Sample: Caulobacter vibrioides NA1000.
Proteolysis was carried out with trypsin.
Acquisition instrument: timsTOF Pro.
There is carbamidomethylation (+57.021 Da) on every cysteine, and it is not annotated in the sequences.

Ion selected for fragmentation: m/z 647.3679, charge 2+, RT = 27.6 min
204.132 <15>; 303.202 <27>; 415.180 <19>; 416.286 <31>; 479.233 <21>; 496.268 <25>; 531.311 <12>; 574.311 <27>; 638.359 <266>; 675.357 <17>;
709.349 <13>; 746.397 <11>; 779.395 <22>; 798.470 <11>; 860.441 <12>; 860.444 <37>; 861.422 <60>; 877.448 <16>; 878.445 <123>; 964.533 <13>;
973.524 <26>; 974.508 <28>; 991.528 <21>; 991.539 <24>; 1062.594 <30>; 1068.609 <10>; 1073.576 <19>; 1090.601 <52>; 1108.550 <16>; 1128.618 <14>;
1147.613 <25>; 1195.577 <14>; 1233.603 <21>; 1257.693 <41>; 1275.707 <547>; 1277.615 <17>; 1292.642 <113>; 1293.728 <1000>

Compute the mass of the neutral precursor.
The calculation (m/z − 1.00728) × 2 returns 1292.721 Da.

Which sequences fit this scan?
QPNRPVADIVGK (99%)

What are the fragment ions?
1293.728 is parent, 638.359 is parent-H2O++, 878.445 is b8, 861.422 is b8-NH3, 1090.601 is b10, 416.286 is y4, 974.508 is b9-NH3, 574.311 is b11++, 303.202 is y3, 973.524 is b9-H2O, 496.268 is b4, 1147.613 is b11, 479.233 is b4-NH3, 991.528 is b9, 1073.576 is b10-NH3, 675.357 is b6-NH3, 204.132 is y2, 531.311 is y5, 860.441 is b8-H2O, 798.470 is y8, 746.397 is b7-NH3, 1068.609 is y10

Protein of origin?
DUF4167 domain-containing protein (CCNA_00920, A0A0H3C6N5), residues 87 to 98.